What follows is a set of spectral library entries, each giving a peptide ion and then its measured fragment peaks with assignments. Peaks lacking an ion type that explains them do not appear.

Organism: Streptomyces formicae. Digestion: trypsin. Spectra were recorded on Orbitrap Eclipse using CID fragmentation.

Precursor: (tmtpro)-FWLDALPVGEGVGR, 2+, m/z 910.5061
  moz 388.216 i 10 label y4
  moz 452.287 i 24 label b1
  moz 638.365 i 18 label b2
  moz 751.444 i 18 label b3
  moz 770.399 i 63 label y8
  moz 866.482 i 84 label b4
  moz 883.489 i 14 label y9
  moz 937.514 i 22 label b5
  moz 954.538 i 100 label y10
  moz 1050.566 i 65 label b6
  moz 1051.545 i 14 label y11-H2O
  moz 1182.622 i 26 label y12
  moz 1368.715 i 50 label y13
  moz 1369.696 i 16 label y13 13C
  moz 1432.732 i 11 label b10
Confidence in the match: 0.99